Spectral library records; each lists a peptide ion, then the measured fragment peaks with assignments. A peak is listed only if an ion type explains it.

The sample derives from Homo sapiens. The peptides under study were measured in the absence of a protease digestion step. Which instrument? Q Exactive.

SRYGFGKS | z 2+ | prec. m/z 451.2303
mz=84.082 | intensity=574 | ann=imm. K-NH3
mz=88.040 | intensity=77 | ann=y1-H2O
mz=106.050 | intensity=114 | ann=y1
mz=120.081 | intensity=404 | ann=imm. F
mz=136.076 | intensity=125 | ann=imm. Y
mz=227.115 | intensity=165 | ann=b2-NH3
mz=244.140 | intensity=116 | ann=b2
mz=390.184 | intensity=85 | ann=b3-NH3
mz=407.204 | intensity=64 | ann=b3
mz=464.226 | intensity=140 | ann=b4
mz=583.297 | intensity=504 | ann=a5
mz=611.296 | intensity=360 | ann=b5
mz=640.320 | intensity=408 | ann=a6
mz=668.316 | intensity=1000 | ann=b6
mz=814.416 | intensity=335 | ann=y7
Reliability: confident

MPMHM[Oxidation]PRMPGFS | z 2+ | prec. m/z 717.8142
mz=104.053 | intensity=241 | ann=imm. M
mz=110.072 | intensity=506 | ann=imm. H
mz=120.081 | intensity=528 | ann=imm. F
mz=201.105 | intensity=155 | ann=a2
mz=229.100 | intensity=110 | ann=b2
mz=342.130 | intensity=100 | ann=b3-H2O
mz=360.141 | intensity=97 | ann=b3
mz=366.159 | intensity=101 | ann=int PMH
mz=407.193 | intensity=122 | ann=y4
mz=469.204 | intensity=111 | ann=a4
mz=497.195 | intensity=75 | ann=b4
mz=644.230 | intensity=62 | ann=b5
mz=685.807 | intensity=84 | ann=prec-CH4SO^2
mz=791.387 | intensity=1000 | ann=y7
mz=833.391 | intensity=79 | ann=b7-CH4SO
mz=874.425 | intensity=590 | ann=y8-CH4SO
mz=938.422 | intensity=296 | ann=y8
mz=1011.484 | intensity=763 | ann=y9-CH4SO
mz=1075.485 | intensity=368 | ann=y9
mz=1142.525 | intensity=413 | ann=y10-CH4SO
mz=1206.521 | intensity=105 | ann=y10
mz=1239.580 | intensity=436 | ann=y11-CH4SO
mz=1303.586 | intensity=184 | ann=y11
Reliability: confident